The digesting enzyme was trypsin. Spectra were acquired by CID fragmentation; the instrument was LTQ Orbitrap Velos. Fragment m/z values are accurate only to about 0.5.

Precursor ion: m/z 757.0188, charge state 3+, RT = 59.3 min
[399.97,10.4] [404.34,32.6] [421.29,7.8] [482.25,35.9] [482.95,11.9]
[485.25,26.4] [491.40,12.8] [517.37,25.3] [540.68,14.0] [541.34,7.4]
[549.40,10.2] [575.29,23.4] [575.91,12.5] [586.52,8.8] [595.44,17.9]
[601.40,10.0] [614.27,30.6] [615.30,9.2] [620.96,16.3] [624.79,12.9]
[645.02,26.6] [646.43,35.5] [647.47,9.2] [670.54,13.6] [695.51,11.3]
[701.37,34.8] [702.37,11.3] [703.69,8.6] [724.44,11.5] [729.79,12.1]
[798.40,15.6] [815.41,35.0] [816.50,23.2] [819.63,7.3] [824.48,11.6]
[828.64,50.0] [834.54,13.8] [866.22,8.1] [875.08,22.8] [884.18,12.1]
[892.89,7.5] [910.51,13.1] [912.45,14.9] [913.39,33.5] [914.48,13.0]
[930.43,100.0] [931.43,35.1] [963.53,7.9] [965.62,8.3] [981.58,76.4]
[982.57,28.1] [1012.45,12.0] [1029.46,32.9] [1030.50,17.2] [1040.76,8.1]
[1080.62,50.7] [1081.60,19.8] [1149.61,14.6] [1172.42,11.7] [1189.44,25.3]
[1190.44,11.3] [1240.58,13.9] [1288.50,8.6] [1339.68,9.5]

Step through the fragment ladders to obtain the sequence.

The precursor ion (m/z 757.0188, charge 3+) has a neutral mass of 2268.035 Da.

y series read C-terminus first; origin at water plus a proton (19.018):
y(n) 485.25: +466.23 = an open gap
y(n) 614.27: +129.02 = E
y(n) 701.37: +87.10 = S
y(n) 815.41: +114.04 = N
y(n) 930.43: +115.02 = D
y(n) 1029.46: +99.03 = V
y(n) 1189.44: +159.98 = C(+57.02)
y(n) 1288.50: +99.06 = V
Difference between MH+ and the last y ion: 980.54 = an open gap

In the b series, reading runs from the N-terminus and begins at a proton (1.007):
b1 404.34: +403.33 = V with the terminal +304.21
b2 517.37: +113.03 = L/I
b3 646.43: +129.06 = E
b5 834.54: +188.11 = a gap that fits G + M, or S + T (order open)
b6 981.58: +147.04 = a gap consistent with F, or M(+15.99)
b7 1080.62: +99.04 = V
b8 1240.58: +159.96 = C(+57.02)
b9 1339.68: +99.10 = V

These steps get as far as [+304.2054]-VLE(188.11 Da)(147.04 Da)VC[+57.0215]VDNSE(466.23 Da), leaving the gaps open. Any L could be I.

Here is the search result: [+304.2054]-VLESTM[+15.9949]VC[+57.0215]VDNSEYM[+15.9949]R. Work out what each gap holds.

The gap of 188.11 is ST, calculated 188.080.
The gap of 147.04 is M[+15.9949], calculated 147.035.
The gap of 466.23 is YM[+15.9949]R, calculated 466.200.
Calculated mass 2268.038 Da; observed 2268.035 Da.

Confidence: 99%
Matched peaks: {"b1": 404.34, "y3": 485.25, "b2": 517.37, "y9++": 595.44, "y4": 614.27, "y4 isotope": 615.30, "b8++": 620.96, "y10++": 645.02, "b3": 646.43, "b3 isotope": 647.47, "b9++": 670.54, "y5": 701.37, "y5 isotope": 702.37, "y6": 815.41, "b12-H2O++": 819.63, "b12++": 828.64, "b5": 834.54, "b13-H2O++": 884.18, "b13++": 892.89, "y7-NH3": 913.39, "y7-NH3 isotope": 914.48, "y7": 930.43, "y7 isotope": 931.43, "b6-H2O": 963.53, "b14-H2O++": 965.62, "b6": 981.58, "b6 isotope": 982.57, "y8-NH3": 1012.45, "y8": 1029.46, "y8 isotope": 1030.50, "b7": 1080.62, "b7 isotope": 1081.60, "y9-NH3": 1172.42, "y9": 1189.44, "y9 isotope": 1190.44, "b8": 1240.58, "y10": 1288.50, "b9": 1339.68}